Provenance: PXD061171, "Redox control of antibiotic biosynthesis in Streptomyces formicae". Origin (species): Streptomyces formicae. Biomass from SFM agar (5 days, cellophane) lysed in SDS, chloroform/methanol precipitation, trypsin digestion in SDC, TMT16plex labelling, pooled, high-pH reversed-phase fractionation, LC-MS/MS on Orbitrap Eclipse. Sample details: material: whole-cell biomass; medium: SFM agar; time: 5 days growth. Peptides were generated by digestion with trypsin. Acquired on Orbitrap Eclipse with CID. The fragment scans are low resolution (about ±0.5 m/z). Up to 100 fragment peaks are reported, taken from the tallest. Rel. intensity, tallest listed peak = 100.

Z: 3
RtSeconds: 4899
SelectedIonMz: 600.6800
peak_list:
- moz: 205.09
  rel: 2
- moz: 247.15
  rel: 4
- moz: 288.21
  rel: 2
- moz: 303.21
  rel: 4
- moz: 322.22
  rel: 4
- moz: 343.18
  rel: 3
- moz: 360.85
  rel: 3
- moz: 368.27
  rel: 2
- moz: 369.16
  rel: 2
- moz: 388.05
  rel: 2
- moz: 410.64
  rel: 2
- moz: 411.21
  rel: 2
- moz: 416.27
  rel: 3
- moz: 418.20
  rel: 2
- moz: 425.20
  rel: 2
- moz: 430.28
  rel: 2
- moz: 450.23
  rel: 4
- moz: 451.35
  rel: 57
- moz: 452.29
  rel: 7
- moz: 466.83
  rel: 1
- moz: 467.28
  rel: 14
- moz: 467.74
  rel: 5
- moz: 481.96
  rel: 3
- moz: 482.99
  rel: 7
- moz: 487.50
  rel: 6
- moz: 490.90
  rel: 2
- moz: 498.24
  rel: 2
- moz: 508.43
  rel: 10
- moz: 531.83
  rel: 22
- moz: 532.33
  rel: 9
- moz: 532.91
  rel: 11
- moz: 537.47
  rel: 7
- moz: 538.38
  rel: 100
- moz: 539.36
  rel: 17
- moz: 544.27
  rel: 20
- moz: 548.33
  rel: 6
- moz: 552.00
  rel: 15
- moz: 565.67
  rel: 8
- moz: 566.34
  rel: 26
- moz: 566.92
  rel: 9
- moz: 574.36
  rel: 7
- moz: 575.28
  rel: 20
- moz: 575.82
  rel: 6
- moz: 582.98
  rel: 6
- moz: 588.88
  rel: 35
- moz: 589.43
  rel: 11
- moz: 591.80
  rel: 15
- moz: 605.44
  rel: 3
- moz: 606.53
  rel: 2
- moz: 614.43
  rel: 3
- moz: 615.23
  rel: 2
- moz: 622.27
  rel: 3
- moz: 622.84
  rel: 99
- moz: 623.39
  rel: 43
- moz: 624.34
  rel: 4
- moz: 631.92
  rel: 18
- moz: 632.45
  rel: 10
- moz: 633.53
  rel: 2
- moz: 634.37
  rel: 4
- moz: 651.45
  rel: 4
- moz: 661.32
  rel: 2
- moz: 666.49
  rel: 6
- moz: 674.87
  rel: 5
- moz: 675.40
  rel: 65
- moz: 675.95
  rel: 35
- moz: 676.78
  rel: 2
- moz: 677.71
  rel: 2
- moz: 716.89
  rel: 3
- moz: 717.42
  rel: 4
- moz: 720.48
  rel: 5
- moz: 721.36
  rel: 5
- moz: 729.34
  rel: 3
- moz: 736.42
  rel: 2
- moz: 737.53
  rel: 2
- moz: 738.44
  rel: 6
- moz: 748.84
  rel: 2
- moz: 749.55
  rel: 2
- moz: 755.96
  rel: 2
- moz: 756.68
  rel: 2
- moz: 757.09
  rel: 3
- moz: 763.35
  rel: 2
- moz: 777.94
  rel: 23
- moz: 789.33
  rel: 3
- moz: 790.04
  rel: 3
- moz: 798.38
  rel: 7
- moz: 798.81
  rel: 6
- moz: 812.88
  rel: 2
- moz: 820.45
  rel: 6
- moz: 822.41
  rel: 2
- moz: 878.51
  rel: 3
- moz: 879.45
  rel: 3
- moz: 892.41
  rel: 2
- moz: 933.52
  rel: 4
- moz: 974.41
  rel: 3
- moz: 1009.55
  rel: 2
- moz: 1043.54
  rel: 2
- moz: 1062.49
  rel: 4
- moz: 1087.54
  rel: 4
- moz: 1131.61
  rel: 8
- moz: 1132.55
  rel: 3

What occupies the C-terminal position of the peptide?
Lysine (K)

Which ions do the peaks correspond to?
451.35 -> y1; 452.29 -> y1 isotope; 467.28 -> b6^2+; 531.83 -> b7^2+; 538.38 -> y2; 539.36 -> y2 isotope; 566.34 -> b8-H2O^2+; 622.84 -> b9-H2O^2+; 631.92 -> b9^2+; 651.45 -> y3; 675.40 -> b10^2+; 720.48 -> y4-H2O; 738.44 -> y4; 820.45 -> b5; 933.52 -> b6; 1062.49 -> b7

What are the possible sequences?
(tmtpro)-SLEEGLESLSK(tmtpro) - 99%

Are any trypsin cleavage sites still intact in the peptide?
Missed sites: 0.

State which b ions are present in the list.
b5, b6, b7, b9 and b10.

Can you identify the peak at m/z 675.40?
The ion b10^2+ accounts for m/z 675.40: the first 10 residues (SLEEGLESLS), charge 2+.